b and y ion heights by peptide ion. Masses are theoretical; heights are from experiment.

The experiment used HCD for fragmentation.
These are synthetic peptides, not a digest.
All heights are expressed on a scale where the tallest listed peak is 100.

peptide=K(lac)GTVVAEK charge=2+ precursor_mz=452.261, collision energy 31
147.113  100 <y1>; 258.145  86 <b2>; 276.155  30 <y2>
314.687  2 <b6²⁺>; 323.692  1 <y6²⁺>; 347.193  55 <y3>
352.203  2 <y7²⁺>; 359.193  41 <b3>; 379.208  3 <b7²⁺>
446.261  41 <y4>; 458.261  18 <b4>; 545.329  32 <y5>
557.329  14 <b5>; 628.366  19 <b6>; 646.377  44 <y6>
703.398  95 <y7>; 757.409  5 <b7>

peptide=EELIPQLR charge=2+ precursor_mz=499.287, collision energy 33
175.119  5 <y1>; 257.161  7 <y4²⁺>; 259.092  21 <b2>
288.203  2 <y2>; 313.703  1 <y5²⁺>; 372.177  7 <b3>
416.262  3 <y3>; 513.314  100 <y4>; 626.398  12 <y5>
739.482  16 <y6>; 868.525  1 <y7>

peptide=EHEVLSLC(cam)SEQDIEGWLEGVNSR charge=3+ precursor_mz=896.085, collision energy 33
159.092  41 <immonium W>; 175.119  38 <y1>; 262.151  21 <y2>
267.109  22 <b2>; 376.194  32 <y3>; 396.151  28 <b3>
475.262  9 <y4>; 495.220  31 <b4>; 532.284  80 <y5>
608.304  32 <b5>; 661.326  81 <y6>; 695.336  16 <b6>
714.309  7 <b12²⁺>; 774.410  87 <y7>; 808.420  15 <b7>
835.372  4 <b14²⁺>; 960.490  23 <y8>; 968.451  22 <b8>
1017.511  100 <y9>; 1055.483  9 <b9>; 1146.554  82 <y10>
1184.525  16 <b10>; 1259.638  20 <y11>; 1312.584  7 <b11>
1374.665  16 <y12>; 1427.611  20 <b12>; 1540.695  4 <b13>
1726.759  6 <b15>

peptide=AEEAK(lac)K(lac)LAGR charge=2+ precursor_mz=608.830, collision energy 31
175.119  26 <y1>; 201.087  98 <b2>; 232.140  79 <y2>
303.178  86 <y3>; 330.130  47 <b3>; 401.167  32 <b4>
408.751  21 <y6²⁺>; 416.262  70 <y4>; 508.790  2 <y8²⁺>
601.283  16 <b5>; 616.378  100 <y5>; 801.399  4 <b6>
816.494  83 <y6>; 887.531  69 <y7>; 985.520  7 <b8>
1016.573  67 <y8>

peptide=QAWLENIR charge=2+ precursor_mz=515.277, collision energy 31
175.119  100 <y1>; 200.103  15 <b2>; 266.148  5 <y4²⁺>
288.203  26 <y2>; 322.690  8 <y5²⁺>; 402.246  24 <y3>
415.730  1 <y6²⁺>; 531.289  77 <y4>; 628.309  4 <b5>
644.373  53 <y5>; 830.452  64 <y6>; 901.489  6 <y7>

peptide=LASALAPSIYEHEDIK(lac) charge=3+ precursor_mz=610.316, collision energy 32
110.071  31 <y1²⁺>; 185.128  100 <b2>; 272.160  77 <b3>
343.198  13 <b4>; 357.177  4 <y5²⁺>; 559.772  5 <y8²⁺>
603.288  6 <y9²⁺>; 651.814  83 <y10²⁺>; 687.333  10 <y11²⁺>
713.346  1 <y5>; 743.875  10 <y12²⁺>; 822.909  10 <y14²⁺>
824.488  2 <b9>; 842.389  18 <y6>; 1005.452  12 <y7>
1118.536  7 <y8>; 1205.568  18 <y9>; 1302.621  55 <y10>
1373.658  9 <y11>

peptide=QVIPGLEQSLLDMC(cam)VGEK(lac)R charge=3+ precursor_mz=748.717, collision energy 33
175.119  100 <y1>; 228.134  53 <b2>; 341.218  26 <b3>
375.235  40 <y2>; 561.299  83 <y4>; 660.367  34 <y5>
737.419  16 <b7>; 1293.705  12 <b12>

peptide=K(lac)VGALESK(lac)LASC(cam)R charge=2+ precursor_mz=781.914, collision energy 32
175.119  99 <y1>; 300.192  100 <b2>; 357.213  27 <b3>
428.250  48 <b4>; 541.334  4 <b5>; 571.327  10 <b10²⁺>
670.377  3 <b6>; 681.856  5 <y12²⁺>; 694.858  8 <b12²⁺>
806.419  20 <y6>; 1135.578  7 <y9>; 1263.636  41 <y11>

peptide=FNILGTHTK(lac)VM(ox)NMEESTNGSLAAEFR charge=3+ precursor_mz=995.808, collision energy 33
175.119  20 <y1>; 262.119  100 <b2>; 297.156  4 <y5²⁺>
322.187  44 <y2>; 375.203  41 <b3>; 397.214  2 <y7²⁺>
451.230  20 <y3>; 488.287  3 <b4>; 522.267  32 <y4>
593.304  44 <y5>; 665.845  4 <b11²⁺>; 706.388  20 <y6>
722.866  6 <b12²⁺>; 783.415  4 <b7>; 788.387  5 <b13²⁺>
793.420  21 <y7>; 850.442  57 <y8>; 884.462  7 <b8>
964.485  63 <y9>; 1065.532  41 <y10>; 1084.579  22 <b9>
1152.564  59 <y11>; 1183.647  37 <b10>; 1281.607  47 <y12>
1330.682  13 <b11>; 1410.650  38 <y13>; 1444.725  6 <b12>
1541.690  6 <y14>; 1575.766  3 <b13>; 1655.733  5 <y15>
1704.808  4 <b14>